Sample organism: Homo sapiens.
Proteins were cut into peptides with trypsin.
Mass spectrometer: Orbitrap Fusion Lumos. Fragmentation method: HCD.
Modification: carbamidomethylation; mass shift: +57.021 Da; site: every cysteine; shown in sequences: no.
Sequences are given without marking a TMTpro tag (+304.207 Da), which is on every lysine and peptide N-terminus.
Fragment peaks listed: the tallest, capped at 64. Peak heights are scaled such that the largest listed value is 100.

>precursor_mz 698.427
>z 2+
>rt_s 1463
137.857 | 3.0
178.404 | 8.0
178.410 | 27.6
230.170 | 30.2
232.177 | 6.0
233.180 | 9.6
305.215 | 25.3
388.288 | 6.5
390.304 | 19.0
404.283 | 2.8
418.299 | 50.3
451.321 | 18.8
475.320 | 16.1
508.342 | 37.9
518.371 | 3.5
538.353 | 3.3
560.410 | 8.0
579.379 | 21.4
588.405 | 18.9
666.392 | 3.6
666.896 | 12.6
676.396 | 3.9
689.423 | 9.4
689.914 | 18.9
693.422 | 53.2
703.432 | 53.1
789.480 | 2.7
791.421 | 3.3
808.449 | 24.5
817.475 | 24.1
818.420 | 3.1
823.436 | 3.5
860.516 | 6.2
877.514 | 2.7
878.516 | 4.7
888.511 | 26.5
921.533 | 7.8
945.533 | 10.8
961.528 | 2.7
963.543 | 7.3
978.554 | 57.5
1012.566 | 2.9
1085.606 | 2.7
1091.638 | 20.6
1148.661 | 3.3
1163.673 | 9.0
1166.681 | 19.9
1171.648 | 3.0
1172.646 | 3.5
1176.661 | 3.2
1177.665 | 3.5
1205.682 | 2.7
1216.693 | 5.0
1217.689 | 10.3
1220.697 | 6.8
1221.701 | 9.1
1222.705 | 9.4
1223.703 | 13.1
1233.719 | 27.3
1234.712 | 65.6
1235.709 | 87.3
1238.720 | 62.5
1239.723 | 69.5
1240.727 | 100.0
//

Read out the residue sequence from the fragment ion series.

The neutral mass is 1394.839 Da for the 2+ precursor at m/z 698.427.

y ions read from the C-terminal end; the starting point is water plus a proton (19.018):
y1 451.321: +432.303 = K(+304.21)
y2 508.342: +57.021 = G
y3 579.379: +71.037 = A
y4 693.422: +114.043 = N
y5 808.449: +115.027 = D
y6 921.533: +113.084 = L/I
y7 978.554: +57.021 = G
MH+ exceeds the last y ion by 417.29, corresponding to L/I with the terminal +304.21

The b-ion series, read from the N-terminus, with a start of 1.007 (one proton):
b1 418.299: +417.292 = L/I with the terminal +304.21
b2 475.320: +57.021 = G
b3 588.405: +113.085 = L/I
b4 703.432: +115.027 = D
b5 817.475: +114.043 = N
b6 888.511: +71.036 = A
b7 945.533: +57.022 = G
Whole peptide (MH+, less water) minus the last b ion: 432.30 = K(+304.21)

The sequence assigned to this spectrum is LGLDNAGK, and its computed mass is 1394.838 Da. Caveat: nothing in these steps tells L from I.

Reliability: confident
What each peak is: 978.554 (y7); 693.422 (y4); 703.432 (b4); 418.299 (b1); 508.342 (y2); 888.511 (b6); 305.215 (whole tag); 808.449 (y5); 817.475 (b5); 579.379 (y3); 390.304 (a1); 689.914 (parent-NH3^2+); 588.405 (b3); 451.321 (y1); 475.320 (b2); 945.533 (b7); 689.423 (parent-H2O^2+); 560.410 (a3); 921.533 (y6); 860.516 (a6); 676.396 (y4-NH3); 791.421 (y5-NH3); 961.528 (y7-NH3); 789.480 (a5)